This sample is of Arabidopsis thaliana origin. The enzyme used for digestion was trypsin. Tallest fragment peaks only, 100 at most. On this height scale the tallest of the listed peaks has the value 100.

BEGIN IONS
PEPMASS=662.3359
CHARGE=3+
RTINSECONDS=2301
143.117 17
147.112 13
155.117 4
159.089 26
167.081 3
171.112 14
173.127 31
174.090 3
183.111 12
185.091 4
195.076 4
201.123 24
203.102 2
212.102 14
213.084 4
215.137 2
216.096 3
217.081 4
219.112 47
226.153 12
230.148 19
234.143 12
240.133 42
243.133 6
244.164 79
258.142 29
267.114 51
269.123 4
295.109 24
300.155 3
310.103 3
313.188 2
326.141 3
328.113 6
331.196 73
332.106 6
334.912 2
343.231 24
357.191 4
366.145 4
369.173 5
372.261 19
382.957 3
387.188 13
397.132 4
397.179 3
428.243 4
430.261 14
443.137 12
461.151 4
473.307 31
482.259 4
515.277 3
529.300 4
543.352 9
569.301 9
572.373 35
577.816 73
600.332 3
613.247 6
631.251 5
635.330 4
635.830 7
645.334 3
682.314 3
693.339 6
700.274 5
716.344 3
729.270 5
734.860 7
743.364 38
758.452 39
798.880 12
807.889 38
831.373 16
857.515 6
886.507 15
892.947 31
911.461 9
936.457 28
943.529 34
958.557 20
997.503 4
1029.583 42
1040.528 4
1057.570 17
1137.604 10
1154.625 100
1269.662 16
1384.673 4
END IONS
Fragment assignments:
internal GL-CO 143.12
y1 147.11
imm(W) 159.09
internal GL 171.11
a2 173.13
b2-H2O 183.11
internal DP-CO 185.09
b2 201.12
internal PN 212.10
internal DP 213.08
internal LE-CO 215.14
internal TD 217.08
y2-H2O 226.15
a3 230.15
b3-H2O 240.13
internal LE 243.13
y2 244.16
b3 258.14
internal PNG 269.12
internal GLE 300.16
internal DDP 328.11
internal TDD 332.11
internal AWV 357.19
y3 372.26
internal SGLE 387.19
internal PNGGA 397.18
internal ETDD 461.15
y4 473.31
b5-H2O 482.26
y11-NH3++ 569.30
y5 572.37
y11++ 577.82
y12++ 635.33
b7 716.34
y14-NH3++ 734.86
y14++ 743.36
y6 758.45
y15-H2O++ 798.88
y15++ 807.89
b8 831.37
y8 886.51
y17++ 892.95
y18++ 936.46
y9 943.53
y10 1057.57
y11-NH3 1137.60
y11 1154.63
y12 1269.66
y13 1384.67
Putative peptide: LSGLETDDPNGGAWVTKPK
ID confidence: 0.99
Elemental formula: C87H137N23O30 | Theoretical neutral mass: 1983.9902 Da | Explained intensity: 68% | Precursor neutral mass: 1983.986 Da